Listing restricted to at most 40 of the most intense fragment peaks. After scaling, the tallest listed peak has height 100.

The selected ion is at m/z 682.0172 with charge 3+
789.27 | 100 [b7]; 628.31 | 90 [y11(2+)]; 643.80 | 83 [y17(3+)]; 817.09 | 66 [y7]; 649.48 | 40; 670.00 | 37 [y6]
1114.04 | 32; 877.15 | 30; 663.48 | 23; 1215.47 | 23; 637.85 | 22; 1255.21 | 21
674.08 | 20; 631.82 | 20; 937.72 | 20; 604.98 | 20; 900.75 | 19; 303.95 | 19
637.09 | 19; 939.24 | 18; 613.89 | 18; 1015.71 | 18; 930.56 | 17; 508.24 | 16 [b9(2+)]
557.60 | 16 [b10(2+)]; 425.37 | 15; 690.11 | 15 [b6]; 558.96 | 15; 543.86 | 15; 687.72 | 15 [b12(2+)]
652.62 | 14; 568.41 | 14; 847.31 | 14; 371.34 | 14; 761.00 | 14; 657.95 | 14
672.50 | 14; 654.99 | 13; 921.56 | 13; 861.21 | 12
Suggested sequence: DFRGDVVPEVLFSGNHQK
Match probability: 0.90
Elemental formula: C91H138N26O28
Calculated mass: 2043.0174 Da
Explained intensity: 43%
Cleavages seen: 7 of 17
From protein: tRNA (guanine-N(1)-)-methyltransferase (trmD, A0A2T5IAF3)
Observed mass: 2043.030 Da
Order not shown by the fragments: F2-V6, P8-E9, S13-K18

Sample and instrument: Biological source: Trichococcus patagoniensis. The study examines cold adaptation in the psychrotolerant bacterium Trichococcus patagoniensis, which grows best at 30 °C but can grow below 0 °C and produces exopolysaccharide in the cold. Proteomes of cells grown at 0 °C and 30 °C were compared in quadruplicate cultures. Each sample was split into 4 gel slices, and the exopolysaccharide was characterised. Sample details: strain: DSM 18806T; material: cells; treatment: growth at 30 °C; extract: French press lysate, in-gel tryptic digest; fraction: gel slice c. Enzyme used for proteolysis: trypsin. Acquired on LTQ Orbitrap with CID. The fragment scans are low resolution (about ±0.5 m/z).